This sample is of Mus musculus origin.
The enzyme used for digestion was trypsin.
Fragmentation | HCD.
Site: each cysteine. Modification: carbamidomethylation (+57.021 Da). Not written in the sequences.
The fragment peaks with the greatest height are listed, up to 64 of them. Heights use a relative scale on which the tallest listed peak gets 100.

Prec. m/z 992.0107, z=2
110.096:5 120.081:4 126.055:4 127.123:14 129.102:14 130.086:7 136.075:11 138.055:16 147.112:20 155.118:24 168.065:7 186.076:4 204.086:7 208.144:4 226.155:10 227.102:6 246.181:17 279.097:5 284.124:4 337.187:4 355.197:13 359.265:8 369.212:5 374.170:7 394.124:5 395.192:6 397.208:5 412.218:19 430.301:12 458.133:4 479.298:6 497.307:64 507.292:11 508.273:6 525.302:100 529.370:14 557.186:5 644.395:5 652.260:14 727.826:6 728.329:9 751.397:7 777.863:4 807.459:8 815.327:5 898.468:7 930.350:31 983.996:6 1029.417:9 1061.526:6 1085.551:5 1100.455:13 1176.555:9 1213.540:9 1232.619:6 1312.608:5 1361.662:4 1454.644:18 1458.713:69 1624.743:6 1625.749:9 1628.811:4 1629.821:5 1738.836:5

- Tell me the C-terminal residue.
  It is lysine (K).

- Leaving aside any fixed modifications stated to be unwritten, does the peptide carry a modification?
  Yes, the following: an acetaldehyde adduct on the N-terminus.

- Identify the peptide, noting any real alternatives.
  (+26)-KAEGIPEFYDYDVALVK (strong, 90%)

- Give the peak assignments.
  F immonium at 120.08, a1 at 127.12, y1-18 at 129.10, y1-17 at 130.09, Y immonium at 136.08, y1 at 147.11, b1 at 155.12, b2-18 at 208.14, b2 at 226.16, int(PE) at 227.10, y2 at 246.18, int(YD) at 279.10, b3-18 at 337.19, b3 at 355.20, y3 at 359.27, int(PEF) at 374.17, int(DYD) at 394.12, b4-17 at 395.19, int(EGIP) at 397.21, b4 at 412.22, y4 at 430.30, a5 at 497.31, b5-18 at 507.29, b5-17 at 508.27, b5 at 525.30, y5 at 529.37, int(YDYD) at 557.19, y6 at 644.40, int(PEFYD) at 652.26, b12^2 at 727.83, b12^2 13C at 728.33, b7 at 751.40, y7 at 807.46, int(PEFYDY) at 815.33, b8 at 898.47, b9 at 1061.53, y9 at 1085.55, b10 at 1176.56, y10 at 1232.62, y11 at 1361.66, b12 at 1454.64, y12 at 1458.71, b14 at 1624.74, b14 13C at 1625.75, y14 at 1628.81, y14 13C at 1629.82

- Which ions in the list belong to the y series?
  y1, y2, y3, y4, y5, y6, y7, y9, y10, y11, y12 and y14.

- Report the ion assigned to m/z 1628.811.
  For m/z 1628.811, the assignment is y14: the last 14 residues (GIPEFYDYDVALVK), charge 1+.